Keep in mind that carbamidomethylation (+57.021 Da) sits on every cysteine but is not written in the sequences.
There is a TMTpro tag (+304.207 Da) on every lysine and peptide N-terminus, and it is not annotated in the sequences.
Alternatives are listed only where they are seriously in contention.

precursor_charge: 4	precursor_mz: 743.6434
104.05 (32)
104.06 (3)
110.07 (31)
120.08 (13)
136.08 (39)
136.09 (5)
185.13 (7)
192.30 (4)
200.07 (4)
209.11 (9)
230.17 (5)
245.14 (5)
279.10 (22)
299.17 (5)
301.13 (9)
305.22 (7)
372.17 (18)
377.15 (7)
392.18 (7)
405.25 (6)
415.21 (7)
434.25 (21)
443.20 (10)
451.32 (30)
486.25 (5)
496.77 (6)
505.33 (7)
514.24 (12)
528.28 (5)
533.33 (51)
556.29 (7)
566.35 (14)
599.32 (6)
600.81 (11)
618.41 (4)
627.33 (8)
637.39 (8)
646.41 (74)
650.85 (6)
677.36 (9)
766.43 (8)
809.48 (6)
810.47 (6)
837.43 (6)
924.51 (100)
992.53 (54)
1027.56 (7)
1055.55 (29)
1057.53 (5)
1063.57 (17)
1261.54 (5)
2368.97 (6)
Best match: EVIYDMLNALAAYHAPEEADK (prob. 0.99)
PTMs: only the fixed ones
Precursor error: +5.1 ppm
Bond coverage: 13 of 20
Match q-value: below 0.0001
From protein: E3 ubiquitin-protein ligase HUWE1 (Huwe1, Q7TMY8)
Species: Mus musculus
Ions assigned: imm M (104.05), imm H (110.07), imm Y (136.08), internal-AL (185.13), internal-HA (209.11), internal-YD (279.10), internal-LNA (299.17), internal-YH (301.13), whole tag (305.22), internal-AYH (372.17), internal-IYD (392.18), b1 (434.25), internal-AAYH (443.20), y1 (451.32), y6 2+ (496.77), a2 (505.33), b2 (533.33), y2 (566.35), y8 2+ (600.81), a3 (618.41), y3 (637.39), b3 (646.41), y4 (766.43), b4 (809.48), b5 (924.51), y6 (992.53), b6 (1055.55), y7 (1063.57)

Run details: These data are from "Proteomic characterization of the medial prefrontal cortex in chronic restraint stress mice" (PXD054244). The origin of the sample is Mus musculus. Enzyme used for proteolysis: trypsin. The instrument in this experiment was Orbitrap Fusion Lumos.